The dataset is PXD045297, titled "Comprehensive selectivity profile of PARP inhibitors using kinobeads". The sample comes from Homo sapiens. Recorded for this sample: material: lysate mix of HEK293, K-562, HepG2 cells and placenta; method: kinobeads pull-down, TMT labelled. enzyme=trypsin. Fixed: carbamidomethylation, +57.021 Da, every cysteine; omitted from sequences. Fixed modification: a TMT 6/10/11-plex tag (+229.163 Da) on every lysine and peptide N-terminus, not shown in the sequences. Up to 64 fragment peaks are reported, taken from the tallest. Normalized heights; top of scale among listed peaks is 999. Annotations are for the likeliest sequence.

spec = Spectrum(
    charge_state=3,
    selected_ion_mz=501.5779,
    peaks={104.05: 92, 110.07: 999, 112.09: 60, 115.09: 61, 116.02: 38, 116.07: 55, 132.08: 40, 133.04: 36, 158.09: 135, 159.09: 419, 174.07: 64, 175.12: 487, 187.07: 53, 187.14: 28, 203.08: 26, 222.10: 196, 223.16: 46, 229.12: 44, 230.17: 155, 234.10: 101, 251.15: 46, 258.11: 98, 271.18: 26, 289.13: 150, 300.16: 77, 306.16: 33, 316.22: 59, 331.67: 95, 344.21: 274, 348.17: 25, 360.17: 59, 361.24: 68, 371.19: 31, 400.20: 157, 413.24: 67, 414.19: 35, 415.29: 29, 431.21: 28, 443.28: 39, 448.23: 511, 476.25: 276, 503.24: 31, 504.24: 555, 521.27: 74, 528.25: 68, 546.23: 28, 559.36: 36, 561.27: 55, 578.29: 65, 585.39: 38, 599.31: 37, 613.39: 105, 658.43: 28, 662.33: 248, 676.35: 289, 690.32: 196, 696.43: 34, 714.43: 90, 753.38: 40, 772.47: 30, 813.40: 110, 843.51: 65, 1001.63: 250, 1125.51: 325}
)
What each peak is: imm. M 104.05, imm. H 110.07, imm. R-NH3 112.09, imm. C(cam) 133.04, y1-NH3 158.09, imm. W 159.09, y1 175.12, internal-DA 187.07, internal-AM 203.08, internal-HL-CO 223.16, internal-LD 229.12, intact tag 230.17, internal-HL 251.15, internal-DAA 258.11, y2-NH3 289.13, internal-LDA 300.16, y2 306.16, a1 316.22, b1 344.21, y3-NH3 360.17, internal-LDAA 371.19, b4²⁺ 414.19, y4-NH3 431.21, y4 448.23, a2 476.25, b2 504.24, b6²⁺ 528.25, y5-NH3 546.23, a3 662.33, y6 676.35, b3 690.32, y7 813.40
Matches:
* NCWHLDAAMR (prob. 99%)
Formula: C61[13C]4H100N19[15N]O17S2
Calculated monoisotopic mass: 1501.7121 Da
Error: -0.2 ppm
Explained intensity: 71%
Taxon: Homo sapiens
Neutral mass: 1501.712 Da
Order not fixed by the main ion series: L5-D6